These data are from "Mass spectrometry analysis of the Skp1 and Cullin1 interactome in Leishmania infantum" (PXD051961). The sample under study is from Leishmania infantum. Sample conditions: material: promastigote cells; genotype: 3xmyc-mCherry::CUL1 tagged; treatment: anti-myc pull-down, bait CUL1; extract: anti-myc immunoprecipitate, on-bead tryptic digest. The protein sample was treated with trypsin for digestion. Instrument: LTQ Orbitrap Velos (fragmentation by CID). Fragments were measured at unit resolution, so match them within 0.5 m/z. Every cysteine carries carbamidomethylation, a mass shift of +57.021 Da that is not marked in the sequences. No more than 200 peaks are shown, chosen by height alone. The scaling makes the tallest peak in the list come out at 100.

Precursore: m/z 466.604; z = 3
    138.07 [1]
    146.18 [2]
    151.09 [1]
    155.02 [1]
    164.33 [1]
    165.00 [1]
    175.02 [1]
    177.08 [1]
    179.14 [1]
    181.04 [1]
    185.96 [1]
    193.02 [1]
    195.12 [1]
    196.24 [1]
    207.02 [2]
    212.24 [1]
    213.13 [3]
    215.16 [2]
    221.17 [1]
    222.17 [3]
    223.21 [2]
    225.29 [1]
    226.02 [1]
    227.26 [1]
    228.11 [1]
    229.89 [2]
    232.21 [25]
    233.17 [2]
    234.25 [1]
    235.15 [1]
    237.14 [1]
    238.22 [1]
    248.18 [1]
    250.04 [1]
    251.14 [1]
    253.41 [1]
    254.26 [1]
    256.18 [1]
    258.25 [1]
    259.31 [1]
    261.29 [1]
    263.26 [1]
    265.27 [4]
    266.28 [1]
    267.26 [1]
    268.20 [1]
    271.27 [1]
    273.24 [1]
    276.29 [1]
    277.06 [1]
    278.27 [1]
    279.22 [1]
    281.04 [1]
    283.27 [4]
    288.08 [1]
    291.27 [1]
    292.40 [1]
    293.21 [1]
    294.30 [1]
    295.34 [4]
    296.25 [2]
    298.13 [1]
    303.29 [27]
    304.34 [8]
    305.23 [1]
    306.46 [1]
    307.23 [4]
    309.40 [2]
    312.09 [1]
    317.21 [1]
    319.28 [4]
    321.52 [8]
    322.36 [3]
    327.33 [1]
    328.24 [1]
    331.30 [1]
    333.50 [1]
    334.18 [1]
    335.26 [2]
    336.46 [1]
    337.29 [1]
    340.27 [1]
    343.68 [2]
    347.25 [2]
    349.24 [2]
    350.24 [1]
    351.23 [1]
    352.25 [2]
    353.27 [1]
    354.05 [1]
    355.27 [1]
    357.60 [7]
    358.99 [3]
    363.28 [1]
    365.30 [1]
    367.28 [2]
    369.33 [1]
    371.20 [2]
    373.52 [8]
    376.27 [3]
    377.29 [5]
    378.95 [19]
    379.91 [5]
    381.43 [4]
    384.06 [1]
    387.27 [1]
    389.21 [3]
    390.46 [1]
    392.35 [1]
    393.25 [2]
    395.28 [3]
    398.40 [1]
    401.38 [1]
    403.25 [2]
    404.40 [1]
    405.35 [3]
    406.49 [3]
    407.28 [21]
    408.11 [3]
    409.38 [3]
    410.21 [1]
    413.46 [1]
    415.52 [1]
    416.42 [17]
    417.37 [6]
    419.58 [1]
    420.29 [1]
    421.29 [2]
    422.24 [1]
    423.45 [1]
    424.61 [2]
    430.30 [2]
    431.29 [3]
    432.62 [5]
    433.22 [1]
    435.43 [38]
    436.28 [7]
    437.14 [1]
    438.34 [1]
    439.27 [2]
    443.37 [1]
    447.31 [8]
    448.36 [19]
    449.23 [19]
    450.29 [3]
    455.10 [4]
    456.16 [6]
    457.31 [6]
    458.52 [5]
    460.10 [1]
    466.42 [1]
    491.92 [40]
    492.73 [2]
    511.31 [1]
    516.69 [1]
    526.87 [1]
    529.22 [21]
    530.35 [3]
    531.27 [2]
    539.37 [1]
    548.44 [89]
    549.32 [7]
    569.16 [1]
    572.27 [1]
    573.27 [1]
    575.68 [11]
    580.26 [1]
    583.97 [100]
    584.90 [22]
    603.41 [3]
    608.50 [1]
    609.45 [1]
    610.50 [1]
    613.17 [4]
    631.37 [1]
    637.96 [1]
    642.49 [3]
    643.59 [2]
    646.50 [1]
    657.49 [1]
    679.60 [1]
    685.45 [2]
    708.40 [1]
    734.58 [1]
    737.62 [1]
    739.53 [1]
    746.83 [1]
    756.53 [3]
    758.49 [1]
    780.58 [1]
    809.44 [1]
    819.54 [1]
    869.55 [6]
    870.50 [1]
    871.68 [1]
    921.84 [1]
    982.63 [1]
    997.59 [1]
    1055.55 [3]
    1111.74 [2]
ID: SCAPGVIAIILAGR
Posterior probability: 0.99
Could also be: n/a
Modifications: only the fixed ones; Elemental formula: C61H108N18O17S; Matched intensity: 49%; Bond coverage: 7 of 13; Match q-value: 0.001; Protein match: 60S ribosomal protein L6 (LINF_150018200, A0A6L0WWK5); Residues: 32-45; Precursor neutral mass: 1396.790 Da
Ion assignments:
y2-NH3+ 215.16
y2+ 232.21
y5++ 265.27
y3+ 303.29
b3+ 319.28
b8++ 378.95
y4+ 416.42
y4+ isotope 417.37
b9++ 435.43
y10++ or b10++ 491.92
b11++ 548.44
b12++ 583.97
y6+ 642.49
y6+ isotope 643.59
b7+ 685.45
b8+ 756.53
b9+ 869.55
b9+ isotope 870.50